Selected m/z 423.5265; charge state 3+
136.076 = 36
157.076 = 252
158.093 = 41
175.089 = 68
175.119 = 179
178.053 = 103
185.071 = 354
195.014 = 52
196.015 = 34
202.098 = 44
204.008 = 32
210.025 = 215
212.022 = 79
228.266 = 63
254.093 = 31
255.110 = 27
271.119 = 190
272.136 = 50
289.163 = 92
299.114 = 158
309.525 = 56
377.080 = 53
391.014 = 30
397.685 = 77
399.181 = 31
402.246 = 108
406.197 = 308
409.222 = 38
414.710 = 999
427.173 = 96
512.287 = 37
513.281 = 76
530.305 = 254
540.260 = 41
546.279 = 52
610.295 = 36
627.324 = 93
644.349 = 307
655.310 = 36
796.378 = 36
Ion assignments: imm Y 136.076 | y1-17 158.093 | y1 175.119 | y3 409.222 | y4 546.279 | y6 796.378
Peptide: VGNSDSYHYAR, 0.90
Modifications: none
Chemical formula: C54H77N17O19
Precursor mass error: -0.4 ppm
Cleavages seen: 4 of 10
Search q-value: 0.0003
Residues whose order the peaks leave open: V1-D5, S6-Y7, Y9-A10

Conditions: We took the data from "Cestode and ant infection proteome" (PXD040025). The sample material stems from Temnothorax nylanderi. The protease here was trypsin. Data were collected with HCD fragmentation on Q Exactive HF.